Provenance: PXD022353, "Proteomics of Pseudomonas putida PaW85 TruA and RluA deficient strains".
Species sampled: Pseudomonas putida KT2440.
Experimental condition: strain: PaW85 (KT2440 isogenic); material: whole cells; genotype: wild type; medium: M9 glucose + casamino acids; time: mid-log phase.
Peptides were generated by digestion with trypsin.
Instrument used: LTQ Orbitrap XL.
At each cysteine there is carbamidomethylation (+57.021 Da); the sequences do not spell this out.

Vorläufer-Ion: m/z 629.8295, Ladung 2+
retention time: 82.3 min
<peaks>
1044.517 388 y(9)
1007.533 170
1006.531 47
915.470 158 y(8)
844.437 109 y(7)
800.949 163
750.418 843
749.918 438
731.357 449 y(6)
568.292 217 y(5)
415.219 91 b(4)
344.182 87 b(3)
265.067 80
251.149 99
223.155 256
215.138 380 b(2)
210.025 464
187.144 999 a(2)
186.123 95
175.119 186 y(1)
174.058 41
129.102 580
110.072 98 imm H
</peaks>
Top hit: TIEALYAQGHR
P(correct): 99%
Next best: n/a
PTMs: none | Chemical formula: C55H87N17O17 | Theoretical neutral mass: 1257.6466 Da | Precursor error: -1.7 ppm | Cleavages seen: 6 of 10 | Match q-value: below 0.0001 | Source protein: P-type Zn(2+) transporter (cadA-III, Q88CP1) | Residues: 630-640 | Residues the ladder does not order: T1-I2, A7-H10